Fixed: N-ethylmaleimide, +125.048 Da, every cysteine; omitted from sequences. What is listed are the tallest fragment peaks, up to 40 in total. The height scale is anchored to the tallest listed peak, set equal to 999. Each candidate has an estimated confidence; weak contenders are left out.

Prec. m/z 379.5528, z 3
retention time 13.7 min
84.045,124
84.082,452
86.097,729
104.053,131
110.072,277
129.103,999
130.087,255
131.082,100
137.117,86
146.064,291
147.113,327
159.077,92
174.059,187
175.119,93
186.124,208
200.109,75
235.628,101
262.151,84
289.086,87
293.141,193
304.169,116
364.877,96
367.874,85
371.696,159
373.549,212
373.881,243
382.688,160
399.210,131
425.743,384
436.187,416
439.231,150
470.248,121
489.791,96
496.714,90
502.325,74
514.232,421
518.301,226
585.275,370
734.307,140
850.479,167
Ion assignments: y1 +K at 147.113, y4 +ELL at 502.325, y7 +PNH at 850.479, y7^2 at 425.743, y8^2 +K at 489.791, y9^2 +G at 518.301, b2 +TG at 159.077, b7^2 at 382.688, b8^2 +L at 439.231, y1-H2O at 129.103, y1-NH3 at 130.087, a2 at 131.082, precursor-H2O^3 at 373.549, precursor-NH3^3 at 373.881, imm(E-H2O) at 84.045, imm(K-NH3) at 84.082, imm(L/I) at 86.097, imm(H) at 110.072
Call: TGKPNHELLK, 99%
Calculated monoisotopic mass: 1135.6350 Da | Precursor error: +1.4 ppm | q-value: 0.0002

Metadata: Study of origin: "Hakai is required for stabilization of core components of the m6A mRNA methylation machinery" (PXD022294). The material is from Drosophila melanogaster. Sample details: strain: S2R+; material: cells; silac mix: Hakai knockdown (heavy) vs lacZ control knockdown (light), forward. Proteins were subjected to digestion with trypsin. Tandem mass spectra were obtained on Q Exactive Plus by means of HCD fragmentation.